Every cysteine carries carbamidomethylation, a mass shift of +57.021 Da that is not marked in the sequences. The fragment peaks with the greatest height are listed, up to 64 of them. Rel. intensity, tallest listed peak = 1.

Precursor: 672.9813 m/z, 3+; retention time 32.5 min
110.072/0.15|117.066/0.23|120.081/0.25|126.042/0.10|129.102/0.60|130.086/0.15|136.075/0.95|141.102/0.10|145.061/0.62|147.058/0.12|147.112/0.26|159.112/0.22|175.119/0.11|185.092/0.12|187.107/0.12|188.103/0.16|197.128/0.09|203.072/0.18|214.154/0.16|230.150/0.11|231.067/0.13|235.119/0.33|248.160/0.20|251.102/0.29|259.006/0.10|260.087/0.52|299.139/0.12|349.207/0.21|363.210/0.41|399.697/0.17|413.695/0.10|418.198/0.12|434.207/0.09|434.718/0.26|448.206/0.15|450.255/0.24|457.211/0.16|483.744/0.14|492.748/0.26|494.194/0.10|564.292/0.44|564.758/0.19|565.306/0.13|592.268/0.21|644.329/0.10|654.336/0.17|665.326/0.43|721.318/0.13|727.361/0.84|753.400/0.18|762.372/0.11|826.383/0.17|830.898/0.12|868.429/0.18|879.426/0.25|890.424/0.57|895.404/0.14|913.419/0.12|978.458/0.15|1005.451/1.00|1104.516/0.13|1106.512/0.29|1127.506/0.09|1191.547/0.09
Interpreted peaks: Imm-H = 110.07, a2 = 117.07, Imm-F = 120.08, y1-18 = 129.10, y1-17 = 130.09, Imm-Y = 136.08, b2 = 145.06, y1 = 147.11, int(SV-28) = 159.11, int(SV) = 187.11, y2-18 = 230.15, int(PH) = 235.12, y2 = 248.16, b3 = 260.09, y3 = 349.21, b8^2+ = 413.70, b9-18^2+ = 448.21, y4 = 450.26, b9^2+ = 457.21, b5 = 494.19, y5 = 564.29, int(PHKGFS) = 654.34, y6 = 727.36, y13^2+ = 762.37, b8 = 826.38, y14^2+ = 830.90, y15^2+ = 879.43, y7 = 890.42, b9-18 = 895.40, b9 = 913.42, y8 = 1005.45, y9 = 1104.52, b11 = 1127.51, y10 = 1191.55
Match: SGDPHKGFSVDYYNTTTK
Conf.: very high, 99%
Close rivals: none
Modified residues: none | Backbone bonds with an ion: 14 of 17 | Organism: Homo sapiens | Neutral mass: 2015.922 Da | Stretches of unproven order: S1-G2, K6-F8

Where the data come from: The sample analysed here came from Homo sapiens. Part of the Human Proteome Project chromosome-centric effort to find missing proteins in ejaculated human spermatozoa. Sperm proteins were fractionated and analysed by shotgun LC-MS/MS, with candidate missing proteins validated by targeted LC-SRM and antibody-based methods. Recorded for this sample: material: ejaculated spermatozoa. Peptides were fragmented with HCD.